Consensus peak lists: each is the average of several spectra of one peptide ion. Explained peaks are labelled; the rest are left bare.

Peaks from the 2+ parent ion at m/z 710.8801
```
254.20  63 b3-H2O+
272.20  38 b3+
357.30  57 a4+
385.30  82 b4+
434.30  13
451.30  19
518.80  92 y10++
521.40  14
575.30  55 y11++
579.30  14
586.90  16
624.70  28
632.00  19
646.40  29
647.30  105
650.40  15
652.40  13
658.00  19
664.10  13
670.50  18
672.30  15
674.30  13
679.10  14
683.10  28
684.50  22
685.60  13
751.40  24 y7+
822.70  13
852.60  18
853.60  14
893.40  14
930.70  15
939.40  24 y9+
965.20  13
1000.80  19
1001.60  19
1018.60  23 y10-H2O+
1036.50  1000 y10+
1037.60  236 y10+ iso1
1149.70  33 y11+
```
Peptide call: ASLLPSTTESSISK
Chance of being right: 0.99
Molecular formula: C60H105N15O24
Matched intensity: 75%
From protein: Probable thymidylate synthase (SPAC15E1.04, Q9UTI7)
Protein positions: 275-288
Residues the ladder does not order: A1-L3, S6-T7, T8-K14

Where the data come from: In terms of species, the sample is from Schizosaccharomyces pombe. Fragment ions were generated by CID. MS2 resolution: low (0.5 m/z tolerance).